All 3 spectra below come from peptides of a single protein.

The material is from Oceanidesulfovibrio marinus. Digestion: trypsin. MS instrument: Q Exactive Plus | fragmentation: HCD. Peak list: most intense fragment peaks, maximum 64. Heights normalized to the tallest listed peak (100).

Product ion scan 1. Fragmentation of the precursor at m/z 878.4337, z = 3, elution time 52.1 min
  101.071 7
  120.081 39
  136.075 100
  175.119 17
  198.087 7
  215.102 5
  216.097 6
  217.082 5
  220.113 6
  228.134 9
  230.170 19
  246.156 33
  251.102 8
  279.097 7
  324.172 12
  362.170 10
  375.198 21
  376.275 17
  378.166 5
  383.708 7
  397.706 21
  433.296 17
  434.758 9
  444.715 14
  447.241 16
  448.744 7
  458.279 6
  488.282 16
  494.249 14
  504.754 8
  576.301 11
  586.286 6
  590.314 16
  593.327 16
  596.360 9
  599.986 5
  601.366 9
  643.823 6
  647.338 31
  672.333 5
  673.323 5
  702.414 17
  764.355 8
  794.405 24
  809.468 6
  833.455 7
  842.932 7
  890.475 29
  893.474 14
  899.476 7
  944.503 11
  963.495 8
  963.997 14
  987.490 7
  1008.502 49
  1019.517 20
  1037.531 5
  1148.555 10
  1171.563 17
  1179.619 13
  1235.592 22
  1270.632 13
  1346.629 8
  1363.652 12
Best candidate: (tmt)-M(ox)AQAFVDYVQSEEGMTLLEAR
Match confidence: very strong, 99%
Fragment annotation: y1 +R at 175.119 | y2 +A at 246.156 | y3 +E at 375.198 | y4 +L at 488.282 | y5 +L at 601.366 | y6 +T at 702.414 | y7 +M at 833.455 | y8 +G at 890.475 | y9 +E at 1019.517 | y10 +E at 1148.555 | y11 +S at 1235.592 | y12 +Q at 1363.652 | b3 +(tmt)-M(ox)AQ at 576.301 | b4 +A at 647.338 | b5 +F at 794.405 | b6 +V at 893.474 | b7 +D at 1008.502 | b8 +Y at 1171.563 | b9 +V at 1270.632 | y12-NH3 at 1346.629 | y12-H2O^2 at 673.323 | b7-CH4SO at 944.503 | internal-QS-H2O at 198.087 | internal-VD at 215.102 | internal-QS at 216.097 | internal-SE at 217.082 | internal-VQ at 228.134 | internal-DY-CO at 251.102 | internal-DY at 279.097 | internal-FVD at 362.170 | internal-VDY at 378.166 | Q immonium at 101.071 | F immonium at 120.081 | Y immonium at 136.075 | cleaved tag at 230.170
Probably co-isolated: (tmt)-HDFVC(cam)VIEGGLPTGDGGVYGK(tmt) [z=3] - y1 at 376.275 | y2 at 433.296 | y3 at 596.360 | y6 at 809.468 | b6 at 987.490 | y10 at 1179.619

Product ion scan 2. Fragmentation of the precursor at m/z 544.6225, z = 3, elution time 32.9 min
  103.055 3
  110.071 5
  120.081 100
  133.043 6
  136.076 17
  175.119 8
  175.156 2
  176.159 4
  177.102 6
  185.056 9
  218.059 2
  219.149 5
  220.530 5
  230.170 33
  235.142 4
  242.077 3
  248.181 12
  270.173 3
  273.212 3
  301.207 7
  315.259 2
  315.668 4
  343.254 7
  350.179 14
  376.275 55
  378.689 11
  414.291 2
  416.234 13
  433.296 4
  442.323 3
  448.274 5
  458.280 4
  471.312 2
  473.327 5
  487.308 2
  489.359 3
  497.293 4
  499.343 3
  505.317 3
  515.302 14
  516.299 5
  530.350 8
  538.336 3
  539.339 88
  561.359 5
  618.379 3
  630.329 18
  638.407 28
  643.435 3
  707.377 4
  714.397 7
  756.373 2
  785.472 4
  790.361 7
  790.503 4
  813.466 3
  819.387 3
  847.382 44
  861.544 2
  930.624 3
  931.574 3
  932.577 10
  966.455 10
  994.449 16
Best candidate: (tmt)-GEVDC(cam)GFVYK(tmt)
Match confidence: very strong, 99%
Fragment annotation: y1 +K(tmt) at 376.275 | y2 +Y at 539.339 | y2^2 at 270.173 | y3 +V at 638.407 | y4 +F at 785.472 | b2 +(tmt)-GE at 416.234 | b3 +V at 515.302 | b4 +D at 630.329 | b5 +C(cam) at 790.361 | b6 +G at 847.382 | b7 +F at 994.449 | b3-H2O at 497.293 | a3 at 487.308 | a6 at 819.387 | a7 at 966.455 | internal-C(cam)G at 218.059 | F immonium at 120.081 | C(cam) immonium at 133.043 | Y immonium at 136.076 | cleaved tag at 230.170

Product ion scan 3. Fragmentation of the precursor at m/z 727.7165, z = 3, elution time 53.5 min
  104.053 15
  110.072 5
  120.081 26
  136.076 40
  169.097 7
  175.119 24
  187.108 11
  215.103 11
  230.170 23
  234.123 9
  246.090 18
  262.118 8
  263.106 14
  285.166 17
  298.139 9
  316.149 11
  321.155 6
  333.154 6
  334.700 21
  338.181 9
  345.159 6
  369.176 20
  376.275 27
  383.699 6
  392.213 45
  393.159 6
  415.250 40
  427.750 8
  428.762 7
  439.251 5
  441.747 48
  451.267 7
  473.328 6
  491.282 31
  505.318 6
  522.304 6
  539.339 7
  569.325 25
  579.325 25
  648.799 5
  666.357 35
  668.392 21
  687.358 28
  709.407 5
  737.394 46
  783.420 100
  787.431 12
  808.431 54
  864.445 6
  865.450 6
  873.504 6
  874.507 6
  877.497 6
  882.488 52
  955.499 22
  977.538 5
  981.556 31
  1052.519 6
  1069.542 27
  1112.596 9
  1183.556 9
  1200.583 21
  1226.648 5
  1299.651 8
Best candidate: (tmt)-ANPGVDVVMNFAASGALYR
Match confidence: very strong, 99%
Fragment annotation: y1 +R at 175.119 | y2 +Y at 338.181 | y3 +L at 451.267 | y4 +A at 522.304 | y5 +G at 579.325 | y6 +S at 666.357 | y7 +A at 737.394 | y8 +A at 808.431 | y9 +F at 955.499 | y10 +N at 1069.542 | y11 +M at 1200.583 | y12 +V at 1299.651 | b2 +(tmt)-AN at 415.250 | b4 +PG at 569.325 | b5 +V at 668.392 | b6 +D at 783.420 | b7 +V at 882.488 | b8 +V at 981.556 | b9 +M at 1112.596 | b10 +N at 1226.648 | y2-NH3 at 321.155 | y10-NH3 at 1052.519 | y11-NH3 at 1183.556 | internal-VD-CO at 187.108 | internal-VD at 215.103 | internal-NF-CO at 234.123 | internal-MN at 246.090 | internal-NF at 262.118 | internal-NFA at 333.154 | internal-VMN at 345.159 | internal-PGVD at 369.176 | internal-MNF at 393.159 | M immonium at 104.053 | F immonium at 120.081 | Y immonium at 136.076 | cleaved tag at 230.170

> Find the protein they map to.
Molybdate ABC transporter substrate-binding protein (modA, A0A6P1ZHP4).

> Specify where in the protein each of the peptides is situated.
ANPGVDVVMNFAASGALYR (51-69), GEVDCGFVYK (183-192), MAQAFVDYVQSEEGMTLLEAR (229-249).

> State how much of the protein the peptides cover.
Residue count: 50 covered of 254 total (20%).